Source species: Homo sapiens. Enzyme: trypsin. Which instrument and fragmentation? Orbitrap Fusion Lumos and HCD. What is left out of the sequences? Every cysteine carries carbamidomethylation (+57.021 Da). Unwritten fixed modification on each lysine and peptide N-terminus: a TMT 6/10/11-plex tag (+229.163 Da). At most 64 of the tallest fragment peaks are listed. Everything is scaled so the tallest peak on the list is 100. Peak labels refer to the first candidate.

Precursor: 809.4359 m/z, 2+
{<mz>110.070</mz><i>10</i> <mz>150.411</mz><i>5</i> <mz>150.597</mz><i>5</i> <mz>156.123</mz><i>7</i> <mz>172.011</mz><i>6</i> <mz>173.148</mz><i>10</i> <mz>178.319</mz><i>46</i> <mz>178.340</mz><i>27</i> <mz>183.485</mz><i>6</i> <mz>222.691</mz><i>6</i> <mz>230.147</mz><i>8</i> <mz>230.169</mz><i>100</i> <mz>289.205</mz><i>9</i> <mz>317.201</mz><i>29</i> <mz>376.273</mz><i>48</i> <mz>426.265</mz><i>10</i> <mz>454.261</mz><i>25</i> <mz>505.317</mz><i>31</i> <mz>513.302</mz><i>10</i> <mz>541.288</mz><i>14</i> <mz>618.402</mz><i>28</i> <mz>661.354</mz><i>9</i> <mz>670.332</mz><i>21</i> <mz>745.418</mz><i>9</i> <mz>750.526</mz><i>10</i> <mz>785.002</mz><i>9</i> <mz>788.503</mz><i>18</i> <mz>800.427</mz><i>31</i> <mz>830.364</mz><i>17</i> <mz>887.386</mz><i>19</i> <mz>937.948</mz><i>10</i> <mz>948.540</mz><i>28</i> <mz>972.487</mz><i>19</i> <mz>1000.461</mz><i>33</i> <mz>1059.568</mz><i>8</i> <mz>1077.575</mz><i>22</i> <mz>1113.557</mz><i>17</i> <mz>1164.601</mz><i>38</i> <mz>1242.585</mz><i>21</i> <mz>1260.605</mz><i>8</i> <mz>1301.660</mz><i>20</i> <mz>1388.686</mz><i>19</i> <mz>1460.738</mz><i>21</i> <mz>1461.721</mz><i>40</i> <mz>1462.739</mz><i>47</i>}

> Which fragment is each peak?
376.273 = y1+ +K, 505.317 = y2+ +E, 618.402 = y3+ +I, 788.503 = y5+ +GI, 948.540 = y6+ +C, 1077.575 = y7+ +E, 1164.601 = y8+ +S, 1301.660 = y9+ +H, 317.201 = b1+ +S, 454.261 = b2+ +H, 541.288 = b3+ +S, 670.332 = b4+ +E, 830.364 = b5+ +C, 887.386 = b6+ +G, 1000.461 = b7+ +I, 1113.557 = b8+ +I, 1242.585 = b9+ +E, 1059.568 = y7-H2O+, 289.205 = a1+, 426.265 = a2+, 513.302 = a3+, 800.427 = p-H2O++, 110.070 = immonium H, 230.169 = whole tag

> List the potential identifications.
1. SHSECGIIEK (99%)

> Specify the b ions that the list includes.
b1, b2, b3, b4, b5, b6, b7, b8 and b9.

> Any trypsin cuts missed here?
No, none.

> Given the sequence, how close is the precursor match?
The m/z should be 809.4372 in theory, so the error is -1.6 ppm.

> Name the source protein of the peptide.
Probable ATP-dependent RNA helicase DDX20 (DDX20, Q9UHI6), residues 520 to 529.